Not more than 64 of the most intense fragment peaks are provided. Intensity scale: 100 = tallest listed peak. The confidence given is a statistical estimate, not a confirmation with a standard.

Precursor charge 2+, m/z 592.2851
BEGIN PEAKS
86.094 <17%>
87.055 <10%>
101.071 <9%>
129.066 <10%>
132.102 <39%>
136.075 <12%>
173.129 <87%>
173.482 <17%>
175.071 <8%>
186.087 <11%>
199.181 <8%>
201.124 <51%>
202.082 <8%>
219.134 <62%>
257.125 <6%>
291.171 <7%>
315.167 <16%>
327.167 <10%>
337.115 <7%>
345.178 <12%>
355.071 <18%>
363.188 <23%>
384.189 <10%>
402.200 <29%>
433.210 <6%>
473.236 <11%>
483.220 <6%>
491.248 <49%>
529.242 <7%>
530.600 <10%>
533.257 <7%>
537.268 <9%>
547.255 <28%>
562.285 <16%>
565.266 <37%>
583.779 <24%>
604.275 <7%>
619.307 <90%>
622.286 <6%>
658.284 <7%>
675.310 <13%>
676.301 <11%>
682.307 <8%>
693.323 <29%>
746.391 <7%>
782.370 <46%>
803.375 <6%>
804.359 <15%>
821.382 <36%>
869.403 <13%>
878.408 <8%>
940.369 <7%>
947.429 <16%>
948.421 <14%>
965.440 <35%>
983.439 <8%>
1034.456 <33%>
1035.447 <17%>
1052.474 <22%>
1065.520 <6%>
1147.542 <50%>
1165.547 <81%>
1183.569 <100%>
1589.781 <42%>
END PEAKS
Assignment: SLNSYGAQGSSL
Estimated confidence: 0.99
Competing matches: none close
Mods: none | Formula: C49H78N14O20 | Error: +3.3 ppm | Bond coverage: 10 of 11 | Protein: RNA-binding protein 14 (RBM14, Q96PK6) | Residues the ladder does not order: S1-L2
Interpreted peaks: y1 (132.10) | y2 (219.13) | y4 (363.19) | y5 (491.25) | y6 (562.29) | y7 (619.31) | y8 (782.37) | y9 (869.40) | y10 (983.44) | b2 (201.12) | b3 (315.17) | b4 (402.20) | b5 (565.27) | b6 (622.29) | b7 (693.32) | b8 (821.38) | b9 (878.41) | b10 (965.44) | b11 (1052.47) | y4-H2O (345.18) | y5-H2O (473.24) | b4-H2O (384.19) | b5-H2O (547.26) | b6-H2O (604.28) | b7-H2O (675.31) | b7-NH3 (676.30) | b8-H2O (803.38) | b8-NH3 (804.36) | b10-H2O (947.43) | b11-H2O (1034.46) | b11-NH3 (1035.45) | a2 (173.13) | a5 (537.27) | p (1183.57) | int(GA) (129.07) | int(SS) (175.07) | int(QG) (186.09) | int(NS) (202.08) | int(GAQ) (257.13) | imm. N (87.06) | imm. Q (101.07) | imm. Y (136.08)

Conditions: The biological source of the sample is Homo sapiens. Recorded for this sample: run type: fraction series; strain: SK-N-MC expressing HLA-A*02:01; material: cells; health: Ewing sarcoma; treatment: untreated; extract: HLA class I peptides (bb7.2 immunoprecipitation); fraction: 4. These are peptides measured without any protease digest. Instrument | Orbitrap Fusion.